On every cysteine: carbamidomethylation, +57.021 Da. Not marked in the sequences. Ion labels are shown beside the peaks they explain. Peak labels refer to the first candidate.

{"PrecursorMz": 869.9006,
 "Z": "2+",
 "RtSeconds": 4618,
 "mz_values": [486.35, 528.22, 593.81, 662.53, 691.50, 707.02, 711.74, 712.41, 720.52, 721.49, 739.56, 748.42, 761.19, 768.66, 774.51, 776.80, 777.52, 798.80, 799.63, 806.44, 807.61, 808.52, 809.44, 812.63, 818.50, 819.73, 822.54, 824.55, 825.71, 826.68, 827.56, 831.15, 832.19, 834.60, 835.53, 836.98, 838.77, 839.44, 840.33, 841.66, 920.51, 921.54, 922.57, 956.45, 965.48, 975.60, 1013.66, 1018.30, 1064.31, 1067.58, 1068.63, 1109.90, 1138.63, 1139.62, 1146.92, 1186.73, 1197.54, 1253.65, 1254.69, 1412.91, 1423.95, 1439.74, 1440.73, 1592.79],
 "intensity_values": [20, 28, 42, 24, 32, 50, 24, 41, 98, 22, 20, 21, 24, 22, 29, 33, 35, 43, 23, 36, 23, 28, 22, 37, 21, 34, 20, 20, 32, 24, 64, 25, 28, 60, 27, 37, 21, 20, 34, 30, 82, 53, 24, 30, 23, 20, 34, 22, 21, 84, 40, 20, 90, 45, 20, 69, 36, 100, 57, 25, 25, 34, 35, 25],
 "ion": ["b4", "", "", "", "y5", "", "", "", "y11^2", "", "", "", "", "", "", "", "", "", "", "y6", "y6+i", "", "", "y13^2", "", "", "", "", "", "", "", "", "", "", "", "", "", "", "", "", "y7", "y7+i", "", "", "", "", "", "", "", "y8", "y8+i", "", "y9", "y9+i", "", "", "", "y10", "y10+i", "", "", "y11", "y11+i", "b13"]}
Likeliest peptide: DALWDAFNDYHMIK
Conf.: very high, 99%
Not ruled out: none found
Modifications: none | Mass error: +2.6 ppm | Bonds covered: 9 of 13 | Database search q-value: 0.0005 | Observed mass: 1737.787 Da

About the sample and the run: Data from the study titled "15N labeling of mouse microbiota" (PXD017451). Sample conditions: organism: Mus musculus gut microbiota; material: stool; treatment: 15N-labelled diet; mixture: labelled sample plus unlabelled day 0 reference. Protein digestion was performed with trypsin. Acquisition details: instrument LTQ Orbitrap Elite, fragmentation CID. MS2 resolution: low (0.5 m/z tolerance).